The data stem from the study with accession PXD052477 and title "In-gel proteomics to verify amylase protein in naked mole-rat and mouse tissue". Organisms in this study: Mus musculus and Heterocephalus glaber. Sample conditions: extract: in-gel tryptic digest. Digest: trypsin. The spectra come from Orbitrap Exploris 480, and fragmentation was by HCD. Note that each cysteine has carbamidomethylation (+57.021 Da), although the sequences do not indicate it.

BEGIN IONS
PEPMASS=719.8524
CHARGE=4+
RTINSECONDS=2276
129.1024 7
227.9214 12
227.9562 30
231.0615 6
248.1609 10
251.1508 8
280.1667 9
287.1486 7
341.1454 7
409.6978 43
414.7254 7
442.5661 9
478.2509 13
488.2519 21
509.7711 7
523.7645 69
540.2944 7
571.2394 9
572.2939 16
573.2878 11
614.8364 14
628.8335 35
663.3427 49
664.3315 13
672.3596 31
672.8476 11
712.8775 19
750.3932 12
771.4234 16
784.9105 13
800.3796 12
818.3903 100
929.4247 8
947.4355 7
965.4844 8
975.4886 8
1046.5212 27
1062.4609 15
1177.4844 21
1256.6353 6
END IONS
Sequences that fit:
1) HLGQHVVGM(+15.99)APLSVGSLDDEPGGETETK - secure, 99%
Modified residues: oxidation on M9
Molecular formula: C121H194N34O45S
Matched intensity: 84%
Protein: Elongation factor Ts, mitochondrial (TSFM, G5BEB3)
Position in protein: 255-282
Order not shown by the fragments: H1-L2, G3-H5, S13-G15, S16-L17, P21-E24, T25-E26, T27-K28
Fragment ions:
818.39 → y8+
523.76 → b10++
663.34 → b13-H2O++
409.70 → y8++
628.83 → b12++
672.36 → b6+
1046.52 → b10+
488.25 → b9++
1177.48 → y11+
712.88 → b14-H2O++
572.29 → b11++
771.42 → b7+
1062.46 → y10+
478.25 → y4+
784.91 → b16-H2O++
750.39 → b15++
800.38 → b24+++
573.29 → b5+
248.16 → y2+
571.24 → internal PGGETE
929.42 → y9-H2O+
975.49 → b9+
965.48 → b19++
251.15 → b2+
341.15 → internal EPGG
947.44 → y9+
287.15 → b5++
414.73 → b8++
129.10 → y1-H2O+
231.06 → internal DD